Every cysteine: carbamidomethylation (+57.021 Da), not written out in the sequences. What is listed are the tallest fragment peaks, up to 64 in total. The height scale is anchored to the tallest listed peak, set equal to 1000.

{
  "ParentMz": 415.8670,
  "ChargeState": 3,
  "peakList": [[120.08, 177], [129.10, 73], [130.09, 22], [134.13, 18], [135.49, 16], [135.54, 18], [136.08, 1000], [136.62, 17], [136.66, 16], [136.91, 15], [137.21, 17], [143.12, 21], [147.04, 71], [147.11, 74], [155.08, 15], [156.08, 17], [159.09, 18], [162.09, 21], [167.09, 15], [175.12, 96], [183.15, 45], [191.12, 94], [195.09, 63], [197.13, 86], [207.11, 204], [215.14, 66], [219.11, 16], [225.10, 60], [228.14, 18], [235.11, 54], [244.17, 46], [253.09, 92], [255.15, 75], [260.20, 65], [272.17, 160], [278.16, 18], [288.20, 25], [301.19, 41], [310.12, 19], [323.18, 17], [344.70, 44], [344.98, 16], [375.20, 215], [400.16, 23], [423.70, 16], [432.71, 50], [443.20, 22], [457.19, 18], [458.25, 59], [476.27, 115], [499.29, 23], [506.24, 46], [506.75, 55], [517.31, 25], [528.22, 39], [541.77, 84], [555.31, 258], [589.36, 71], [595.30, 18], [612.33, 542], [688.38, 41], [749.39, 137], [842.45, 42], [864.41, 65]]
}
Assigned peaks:
| m/z | ion |
|---|---|
| 120.08 | F immonium |
| 136.08 | Y immonium |
| 155.08 | internal GP |
| 159.09 | W immonium |
| 167.09 | internal HG-CO |
| 175.12 | y1 |
| 191.12 | internal AF-CO |
| 195.09 | internal HG |
| 207.11 | a2 |
| 219.11 | internal AF |
| 225.10 | internal DH-CO |
| 235.11 | b2 |
| 253.09 | internal DH |
| 255.15 | y2-NH3 |
| 272.17 | y2 |
| 278.16 | y4^2 |
| 310.12 | internal DHG |
| 375.20 | y6^2 |
| 400.16 | internal FDH |
| 423.70 | y7-H2O^2 |
| 432.71 | y7^2 |
| 457.19 | internal FDHG |
| 458.25 | y3 |
| 506.24 | y8^2 |
| 506.75 | y8^2+i |
| 541.77 | y9^2 |
| 555.31 | y4 |
| 595.30 | y5-NH3 |
| 612.33 | y5 |
| 749.39 | y6 |
| 864.41 | y7 |
Best match: YAFDHGPWPR
Estimated probability: 99%
Modified residues: none
Chemical formula: C60H76N16O14
Calculated monoisotopic mass: 1244.5727 Da
Residues the ladder does not order: none

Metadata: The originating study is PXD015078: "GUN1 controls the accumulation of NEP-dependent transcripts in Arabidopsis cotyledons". The sample was taken from Arabidopsis thaliana. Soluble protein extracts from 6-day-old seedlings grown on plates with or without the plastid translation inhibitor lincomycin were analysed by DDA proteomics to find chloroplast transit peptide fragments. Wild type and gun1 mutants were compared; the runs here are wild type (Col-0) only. The protease used was trypsin. The spectra were recorded on Q Exactive.